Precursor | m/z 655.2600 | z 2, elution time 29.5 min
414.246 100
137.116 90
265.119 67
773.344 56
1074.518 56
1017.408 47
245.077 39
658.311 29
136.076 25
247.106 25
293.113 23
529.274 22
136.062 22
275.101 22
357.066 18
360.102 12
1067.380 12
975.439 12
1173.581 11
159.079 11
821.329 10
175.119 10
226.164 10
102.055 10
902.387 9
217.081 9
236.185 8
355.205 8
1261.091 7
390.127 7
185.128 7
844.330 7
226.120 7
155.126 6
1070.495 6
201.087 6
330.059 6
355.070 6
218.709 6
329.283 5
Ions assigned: a1 102.055 | imm(Y) 136.076 | y1 175.119 | int N[Deamidated]E-CO 217.081 | int N[Deamidated]E 245.077 | a2 265.119 | b2-H2O 275.101 | b2 293.113 | int N[Deamidated]ED 360.102 | b3-H2O 390.127 | y4 414.246 | y5 529.274 | y6 658.311 | y7 773.344 | y8 902.387 | y9 1017.408
Putative peptide: EYN[Deamidated]EDEDPAAR
Confidence in the match: 90%
Bonds covered: 7 of 10 | Observed mass: 1308.505 Da

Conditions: The biological source of the sample is Homo sapiens. The proteins had been digested by trypsin. Ions fragmented via HCD.